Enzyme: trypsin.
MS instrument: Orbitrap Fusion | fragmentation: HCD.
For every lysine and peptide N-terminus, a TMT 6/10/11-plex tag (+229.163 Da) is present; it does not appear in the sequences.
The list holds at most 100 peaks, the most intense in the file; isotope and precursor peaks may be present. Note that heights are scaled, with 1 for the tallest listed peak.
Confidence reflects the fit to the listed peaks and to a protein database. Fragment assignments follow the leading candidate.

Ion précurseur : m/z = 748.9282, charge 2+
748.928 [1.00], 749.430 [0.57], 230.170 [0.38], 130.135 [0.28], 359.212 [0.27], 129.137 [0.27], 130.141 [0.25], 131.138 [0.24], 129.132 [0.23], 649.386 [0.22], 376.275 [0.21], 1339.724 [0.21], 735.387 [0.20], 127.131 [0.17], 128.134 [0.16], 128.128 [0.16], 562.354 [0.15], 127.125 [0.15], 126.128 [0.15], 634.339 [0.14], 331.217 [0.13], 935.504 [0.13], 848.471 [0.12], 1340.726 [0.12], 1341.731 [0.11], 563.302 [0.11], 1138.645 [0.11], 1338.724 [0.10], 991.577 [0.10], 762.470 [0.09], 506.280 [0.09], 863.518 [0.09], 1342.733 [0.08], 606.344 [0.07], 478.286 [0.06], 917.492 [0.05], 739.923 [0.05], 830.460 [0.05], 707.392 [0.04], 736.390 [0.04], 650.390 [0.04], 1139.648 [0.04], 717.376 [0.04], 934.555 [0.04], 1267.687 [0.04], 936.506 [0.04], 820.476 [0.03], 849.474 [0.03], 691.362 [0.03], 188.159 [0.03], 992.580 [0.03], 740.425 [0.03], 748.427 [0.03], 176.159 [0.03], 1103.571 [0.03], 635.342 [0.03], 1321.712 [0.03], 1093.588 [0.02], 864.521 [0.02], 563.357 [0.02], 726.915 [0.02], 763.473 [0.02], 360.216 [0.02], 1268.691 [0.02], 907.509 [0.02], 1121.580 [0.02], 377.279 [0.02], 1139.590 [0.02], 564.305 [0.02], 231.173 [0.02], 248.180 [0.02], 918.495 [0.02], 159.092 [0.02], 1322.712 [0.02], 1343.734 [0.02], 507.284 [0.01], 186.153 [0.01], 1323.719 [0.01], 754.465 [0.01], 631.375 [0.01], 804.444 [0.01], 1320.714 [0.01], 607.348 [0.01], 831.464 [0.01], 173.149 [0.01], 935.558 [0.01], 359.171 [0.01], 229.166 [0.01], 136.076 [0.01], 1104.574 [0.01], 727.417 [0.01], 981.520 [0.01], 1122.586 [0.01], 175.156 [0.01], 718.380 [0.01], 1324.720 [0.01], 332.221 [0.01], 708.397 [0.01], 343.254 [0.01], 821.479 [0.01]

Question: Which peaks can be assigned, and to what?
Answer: y1 376.275; y2 562.354; y3 649.386; y4 762.470; y5 863.518; y6 934.555; y7 991.577; y8 1138.645; b1 359.212; b2 506.280; b3 563.302; b4 634.339; b5 735.387; b6 848.471; b7 935.504; b8 1121.580; y3-H2O 631.375; b5-H2O 717.376; b6-H2O 830.460; b7-H2O 917.492; b8-H2O 1103.571; a1 331.217; a2 478.286; a4 606.344; a5 707.392; a6 820.476; a7 907.509; a8 1093.588; precursor-H2O^2 739.923; precursor^2 748.928; imm. W 159.092; cleaved tag 230.170; tag reporter 126.128; tag reporter 127.125; tag reporter 127.131; tag reporter 128.128; tag reporter 128.134; tag reporter 129.132; tag reporter 129.137; tag reporter 130.135; tag reporter 130.141; tag reporter 131.138; cleaved tag isotope 231.173; a1 isotope 332.221; b1 isotope 360.216; y1 isotope 377.279; b2 isotope 507.284; y2 isotope 563.357; b3 isotope 564.305; a4 isotope 607.348; b4 isotope 635.342; y3 isotope 650.390; a5 isotope 708.397; b5-H2O isotope 718.380; b5 isotope 736.390; precursor-H2O^2 isotope 740.425; precursor^2 isotope 749.430; y4 isotope 763.473; a6 isotope 821.479; b6-H2O isotope 831.464; b6 isotope 849.474; y5 isotope 864.521; b7-H2O isotope 918.495; y6 isotope 935.558; b7 isotope 936.506; y7 isotope 992.580; b8-H2O isotope 1104.574; b8 isotope 1122.586; y8 isotope 1139.648

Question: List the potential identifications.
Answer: EFGATLSWK (prob. 99%)

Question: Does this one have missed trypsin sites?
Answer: There are none.

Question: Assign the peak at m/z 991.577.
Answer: m/z 991.577 is assigned as y7, that is, the last 7 residues (GATLSWK), charge 1+.